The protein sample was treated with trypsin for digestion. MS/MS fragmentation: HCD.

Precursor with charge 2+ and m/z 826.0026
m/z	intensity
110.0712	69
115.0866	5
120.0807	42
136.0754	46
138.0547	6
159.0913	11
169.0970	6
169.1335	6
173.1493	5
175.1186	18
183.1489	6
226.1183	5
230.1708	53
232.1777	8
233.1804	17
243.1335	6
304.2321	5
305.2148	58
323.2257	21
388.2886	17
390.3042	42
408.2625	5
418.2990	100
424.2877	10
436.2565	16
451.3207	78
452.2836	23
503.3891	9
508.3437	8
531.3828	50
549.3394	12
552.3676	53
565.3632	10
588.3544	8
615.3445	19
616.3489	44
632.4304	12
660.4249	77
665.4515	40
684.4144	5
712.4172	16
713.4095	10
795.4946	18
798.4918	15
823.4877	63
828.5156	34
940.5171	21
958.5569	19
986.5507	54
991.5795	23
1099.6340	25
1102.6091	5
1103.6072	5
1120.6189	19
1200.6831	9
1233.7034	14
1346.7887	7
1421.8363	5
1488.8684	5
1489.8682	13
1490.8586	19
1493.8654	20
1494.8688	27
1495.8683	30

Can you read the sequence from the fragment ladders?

Precursor neutral mass is 1649.991 Da (m/z 826.0026, charge state 2+).

y series, C-terminal end first, starting from the mass of water plus a proton (19.018):
y1 451.3207: +432.3029 = K(+304.21)
y2 552.3676: +101.0469 = T
y3 665.4515: +113.0839 = L/I
y4 828.5156: +163.0641 = Y
y5 991.5795: +163.0639 = Y
y6 1120.6189: +129.0394 = E
y7 1233.7034: +113.0845 = L/I
Mass difference, last y ion to MH+: 417.29 = L/I with the terminal +304.21

Start at 1.007 (a proton) and follow the b series from the N-terminus:
b1 418.2990: +417.2917 = L/I with the terminal +304.21
b2 531.3828: +113.0838 = L/I
b3 660.4249: +129.0421 = E
b4 823.4877: +163.0628 = Y
b5 986.5507: +163.0630 = Y
b6 1099.6340: +113.0833 = L/I
b7 1200.6831: +101.0491 = T
The gap from the last b ion to the whole peptide (MH+, less water) is 432.30, which corresponds to K(+304.21)

The peptide assignment is (tmtpro)-LIEYYLTK(tmtpro), for which the calculated mass is 1649.989 Da. The steps do not tell L from I, so the letters chosen there are not shown by the ladders.

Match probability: 0.99
Assignments: 136.0754 (Imm-Y); 243.1335 (int. IE); 305.2148 (tag ion); 390.3042 (a1); 418.2990 (b1); 451.3207 (y1); 503.3891 (a2); 531.3828 (b2); 552.3676 (y2); 632.4304 (a3); 660.4249 (b3); 665.4515 (y3); 795.4946 (a4); 823.4877 (b4); 828.5156 (y4); 958.5569 (a5); 986.5507 (b5); 991.5795 (y5); 1099.6340 (b6); 1102.6091 (y6-H2O); 1103.6072 (y6-H2O isotope); 1120.6189 (y6); 1200.6831 (b7); 1233.7034 (y7)